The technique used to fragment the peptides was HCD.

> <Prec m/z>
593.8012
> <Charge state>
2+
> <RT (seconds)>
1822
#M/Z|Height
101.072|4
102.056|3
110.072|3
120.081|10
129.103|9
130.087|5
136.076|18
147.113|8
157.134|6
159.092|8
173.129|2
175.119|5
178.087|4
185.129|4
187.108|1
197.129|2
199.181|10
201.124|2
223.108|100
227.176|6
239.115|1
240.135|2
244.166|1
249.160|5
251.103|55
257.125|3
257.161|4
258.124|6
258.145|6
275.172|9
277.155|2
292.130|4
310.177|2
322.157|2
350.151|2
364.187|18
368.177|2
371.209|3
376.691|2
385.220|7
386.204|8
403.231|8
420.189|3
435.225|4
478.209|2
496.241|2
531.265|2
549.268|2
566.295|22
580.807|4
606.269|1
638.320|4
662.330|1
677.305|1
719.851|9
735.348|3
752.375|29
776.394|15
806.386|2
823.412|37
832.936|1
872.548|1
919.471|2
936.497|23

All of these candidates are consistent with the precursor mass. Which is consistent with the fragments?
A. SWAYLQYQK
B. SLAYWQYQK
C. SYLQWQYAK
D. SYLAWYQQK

The peptide is SYLAWYQQK (D).

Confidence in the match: 0.99
Annotation: y1 at 147.113, y2 at 275.172, y3 at 403.231, y4 at 566.295, y5 at 752.375, y5^2+ at 376.691, y6 at 823.412, y7 at 936.497, b2 at 251.103, b3 at 364.187, b4 at 435.225, y1-18 at 129.103, y1-17 at 130.087, y2-18 at 257.161, y2-17 at 258.145, y3-18 at 385.220, y3-17 at 386.204, y4-17 at 549.268, y5-17 at 735.348, y5-17^2+ at 368.177, y6-17 at 806.386, y7-17 at 919.471, a2 at 223.108, int. LA-28 at 157.134, int. LA at 185.129, int. YL-28 at 249.160, int. QQ at 257.125, int. AW at 258.124, int. YL at 277.155, int. YQ at 292.130, int. WY-28 at 322.157, int. WY at 350.151, int. LAW at 371.209, int. YQQ at 420.189, int. WYQ at 478.209, int. WYQQ at 606.269, imm Q at 101.072, imm Y at 136.076, imm W at 159.092